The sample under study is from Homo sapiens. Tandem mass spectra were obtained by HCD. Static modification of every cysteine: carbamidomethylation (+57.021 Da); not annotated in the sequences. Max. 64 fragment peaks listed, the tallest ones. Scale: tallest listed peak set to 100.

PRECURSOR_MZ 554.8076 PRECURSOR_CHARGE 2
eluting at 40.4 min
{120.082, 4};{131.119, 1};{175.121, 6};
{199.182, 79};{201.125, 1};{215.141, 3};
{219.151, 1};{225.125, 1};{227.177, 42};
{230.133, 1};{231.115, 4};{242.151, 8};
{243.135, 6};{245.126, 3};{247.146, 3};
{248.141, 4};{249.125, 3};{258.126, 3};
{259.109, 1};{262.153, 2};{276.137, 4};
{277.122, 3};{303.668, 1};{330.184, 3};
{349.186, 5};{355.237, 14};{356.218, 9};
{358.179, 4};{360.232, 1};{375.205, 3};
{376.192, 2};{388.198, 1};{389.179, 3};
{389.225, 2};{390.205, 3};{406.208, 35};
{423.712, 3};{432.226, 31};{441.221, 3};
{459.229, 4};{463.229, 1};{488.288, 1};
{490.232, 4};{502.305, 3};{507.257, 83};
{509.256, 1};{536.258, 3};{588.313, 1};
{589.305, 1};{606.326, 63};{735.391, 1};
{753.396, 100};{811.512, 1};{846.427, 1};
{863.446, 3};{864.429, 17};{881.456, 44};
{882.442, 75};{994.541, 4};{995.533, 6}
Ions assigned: 120.082 [immonium F]; 175.121 [y1]; 199.182 [a2]; 201.125 [internal VT]; 219.151 [internal FV-28]; 227.177 [b2]; 242.151 [internal LQ]; 245.126 [y2-17]; 247.146 [internal FV]; 248.141 [internal QF-28]; 262.153 [y2]; 276.137 [internal QF]; 303.668 [y6^2]; 349.186 [y3]; 355.237 [b3]; 375.205 [internal QFV]; 388.198 [y4-18]; 389.179 [y4-17]; 389.225 [internal LQF]; 406.208 [y4]; 432.226 [y8-18^2]; 488.288 [internal LQFV]; 490.232 [y5-17]; 502.305 [b4]; 507.257 [y5]; 588.313 [y6-18]; 589.305 [y6-17]; 606.326 [y6]; 735.391 [y7-18]; 753.396 [y7]; 863.446 [y8-18]; 864.429 [y8-17]; 881.456 [y8]; 994.541 [y9]
Sequence: LLQFVTGSSR selected as M+1
P(correct): 80%
Lower-ranked matches: LLQ(deam)FVTGSSR - 5%